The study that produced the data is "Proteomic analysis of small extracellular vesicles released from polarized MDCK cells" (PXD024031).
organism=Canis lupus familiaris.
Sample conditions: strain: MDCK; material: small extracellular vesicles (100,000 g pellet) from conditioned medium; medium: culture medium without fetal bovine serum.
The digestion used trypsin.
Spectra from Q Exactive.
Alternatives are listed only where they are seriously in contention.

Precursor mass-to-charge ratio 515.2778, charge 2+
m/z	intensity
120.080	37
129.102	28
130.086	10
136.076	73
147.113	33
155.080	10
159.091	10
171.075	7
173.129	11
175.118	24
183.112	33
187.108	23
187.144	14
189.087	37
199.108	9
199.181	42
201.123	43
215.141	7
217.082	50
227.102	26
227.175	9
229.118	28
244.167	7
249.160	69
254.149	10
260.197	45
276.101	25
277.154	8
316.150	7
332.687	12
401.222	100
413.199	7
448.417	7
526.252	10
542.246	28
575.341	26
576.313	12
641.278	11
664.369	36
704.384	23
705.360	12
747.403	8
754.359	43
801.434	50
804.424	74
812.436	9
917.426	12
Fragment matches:
147.113: y1
260.197: y2
575.341: y5
704.384: y6
801.434: y7
401.222: y7^2
229.118: b2
542.246: b5
129.102: y1-H2O
130.086: y1-NH3
201.123: a2
316.150: internal ESV
Top hit: LDPESVEIK
Chance of being right: 70%
Close rivals: LDPESVELK 30%
The I/L forms fit the peaks equally well.
Neutral mass: 1028.541 Da